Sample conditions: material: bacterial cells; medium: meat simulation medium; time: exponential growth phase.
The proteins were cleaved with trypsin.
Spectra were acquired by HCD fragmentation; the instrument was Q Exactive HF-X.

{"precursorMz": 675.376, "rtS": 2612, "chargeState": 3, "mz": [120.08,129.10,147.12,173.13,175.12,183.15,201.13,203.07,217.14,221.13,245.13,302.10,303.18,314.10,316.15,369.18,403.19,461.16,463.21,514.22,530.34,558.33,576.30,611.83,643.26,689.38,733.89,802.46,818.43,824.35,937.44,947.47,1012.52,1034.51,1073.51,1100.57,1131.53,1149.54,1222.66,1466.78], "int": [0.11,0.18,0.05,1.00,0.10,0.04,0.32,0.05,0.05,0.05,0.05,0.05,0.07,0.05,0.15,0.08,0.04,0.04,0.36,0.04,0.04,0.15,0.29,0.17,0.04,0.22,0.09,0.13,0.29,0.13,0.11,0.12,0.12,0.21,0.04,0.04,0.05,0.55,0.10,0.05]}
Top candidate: KTAASVPFPLSEEHAQLAK, strong
PTMs: none
Formula: C91H146N24O28
Cleavages seen: 5 of 18
Residues the ladder does not order: K1-V6, P7-F8, P9-L10, S11-H14, A15-A18
Peak assignments:
120.08: Imm-F
129.10: y1-H2O
147.12: y1
201.13: y2-NH3
221.13: b5-H2O++
530.34: y5
558.33: b6
611.83: y11++
733.89: y13++
802.46: b8
818.43: y15-NH3++
1012.52: y9
1222.66: y11
1466.78: y13